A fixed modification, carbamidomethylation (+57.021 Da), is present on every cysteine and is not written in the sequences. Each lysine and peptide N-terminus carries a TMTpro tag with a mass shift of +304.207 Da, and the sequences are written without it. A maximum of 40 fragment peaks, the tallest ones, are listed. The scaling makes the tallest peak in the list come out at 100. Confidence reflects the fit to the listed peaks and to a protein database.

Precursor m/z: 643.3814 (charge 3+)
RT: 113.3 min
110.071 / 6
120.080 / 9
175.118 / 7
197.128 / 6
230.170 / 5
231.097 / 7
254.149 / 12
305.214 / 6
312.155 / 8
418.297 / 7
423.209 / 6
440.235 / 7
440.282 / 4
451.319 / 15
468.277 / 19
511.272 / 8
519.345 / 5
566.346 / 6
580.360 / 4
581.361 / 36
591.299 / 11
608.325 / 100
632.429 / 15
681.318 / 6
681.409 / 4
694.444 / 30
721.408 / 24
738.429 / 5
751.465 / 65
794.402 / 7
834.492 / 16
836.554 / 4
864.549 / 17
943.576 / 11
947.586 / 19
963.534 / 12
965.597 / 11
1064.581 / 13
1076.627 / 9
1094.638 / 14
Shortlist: {"YLLGLTELLPAHQR": "99%"}
Mods: only the fixed ones
Elemental formula: C83[13C]7H147N21[15N]2O23
Explained intensity: 78%
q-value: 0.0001
Protein match: Midasin (Mdn1, A2ANY6)
Residues: 3134-3147
Taxon: Mus musculus
Residues whose order the peaks leave open: H12-Q13
Peak annotations:
110.071 / 6 imm H
120.080 / 9 ?
175.118 / 7 y1
197.128 / 6 ?
230.170 / 5 ?
231.097 / 7 internal-TE
254.149 / 12 ?
305.214 / 6 tag ion
312.155 / 8 ?
418.297 / 7 ?
423.209 / 6 y3-NH3
440.235 / 7 y3
440.282 / 4 a1
451.319 / 15 ?
468.277 / 19 b1
511.272 / 8 y4
519.345 / 5 ?
566.346 / 6 ?
580.360 / 4 ?
581.361 / 36 b2
591.299 / 11 y5-NH3
608.325 / 100 y5
632.429 / 15 ?
681.318 / 6 ?
681.409 / 4 ?
694.444 / 30 b3
721.408 / 24 y6
738.429 / 5 ?
751.465 / 65 b4
794.402 / 7 ?
834.492 / 16 y7
836.554 / 4 a5
864.549 / 17 b5
943.576 / 11 ?
947.586 / 19 b6-H2O
963.534 / 12 y8
965.597 / 11 b6
1064.581 / 13 y9
1076.627 / 9 b7-H2O
1094.638 / 14 b7

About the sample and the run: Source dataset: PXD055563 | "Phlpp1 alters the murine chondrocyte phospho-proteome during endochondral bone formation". Sample organism: Mus musculus. Recorded for this sample: material: chondrocytes; extract: total protein (unenriched); fraction: 11. Digest: trypsin. Data were collected on Orbitrap Fusion Lumos.